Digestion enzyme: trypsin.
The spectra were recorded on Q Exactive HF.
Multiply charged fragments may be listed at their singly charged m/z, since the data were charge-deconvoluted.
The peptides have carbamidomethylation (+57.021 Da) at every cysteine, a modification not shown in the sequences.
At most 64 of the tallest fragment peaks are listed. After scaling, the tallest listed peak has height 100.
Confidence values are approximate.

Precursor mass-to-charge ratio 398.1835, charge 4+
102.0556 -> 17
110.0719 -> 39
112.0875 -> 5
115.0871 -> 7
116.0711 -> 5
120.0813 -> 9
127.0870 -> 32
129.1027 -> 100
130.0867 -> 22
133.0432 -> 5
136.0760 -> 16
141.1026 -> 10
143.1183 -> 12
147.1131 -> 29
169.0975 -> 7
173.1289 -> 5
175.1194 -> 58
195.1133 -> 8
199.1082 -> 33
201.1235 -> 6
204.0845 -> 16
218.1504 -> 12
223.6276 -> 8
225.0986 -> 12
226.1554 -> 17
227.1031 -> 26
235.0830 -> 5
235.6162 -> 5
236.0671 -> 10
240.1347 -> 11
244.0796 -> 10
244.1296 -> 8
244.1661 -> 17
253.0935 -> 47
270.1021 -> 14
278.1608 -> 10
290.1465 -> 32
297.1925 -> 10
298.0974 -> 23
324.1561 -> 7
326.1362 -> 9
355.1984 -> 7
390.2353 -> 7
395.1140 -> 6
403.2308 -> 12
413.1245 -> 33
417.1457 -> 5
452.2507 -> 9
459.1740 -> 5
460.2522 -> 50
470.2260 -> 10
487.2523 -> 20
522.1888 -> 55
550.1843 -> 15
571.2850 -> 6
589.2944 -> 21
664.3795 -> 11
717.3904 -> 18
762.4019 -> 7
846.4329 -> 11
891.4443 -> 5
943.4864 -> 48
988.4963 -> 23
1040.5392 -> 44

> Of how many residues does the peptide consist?
The peptide has 13 residues.

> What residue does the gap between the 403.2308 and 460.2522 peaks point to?
A gap of 57.0214 fits glycine (G), residue mass 57.0215.

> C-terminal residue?
R (arginine).

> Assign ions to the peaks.
* 102.0556 = imm E
* 110.0719 = imm H
* 112.0875 = imm R-NH3
* 133.0432 = imm C(cam)
* 175.1194 = y1+
* 225.0986 = a2+
* 235.0830 = b2-H2O+
* 253.0935 = b2+
* 290.1465 = y2+
* 324.1561 = int. PPE
* 355.1984 = int. PEK
* 395.1140 = b3-H2O+
* 403.2308 = y3+
* 413.1245 = b3+
* 452.2507 = int. PPEK
* 460.2522 = y4+
* 522.1888 = a4+
* 550.1843 = b4+
* 571.2850 = y5-H2O+
* 589.2944 = y5+
* 717.3904 = y6+
* 846.4329 = y7+
* 943.4864 = y8+
* 1040.5392 = y9+

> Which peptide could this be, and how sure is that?
DHCHPPEKEGLDR (prob. 99%)

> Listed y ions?
y1, y2, y3, y4, y5, y6, y7, y8 and y9.

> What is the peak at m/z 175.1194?
The annotation at m/z 175.1194 is y1+, which stands for the last residue (R), charge 1+.

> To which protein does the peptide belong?
FLYWCH-type zinc finger-containing protein 1 (Flywch1, Q8CI03), residues 147 to 159.

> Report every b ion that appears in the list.
b2, b3 and b4.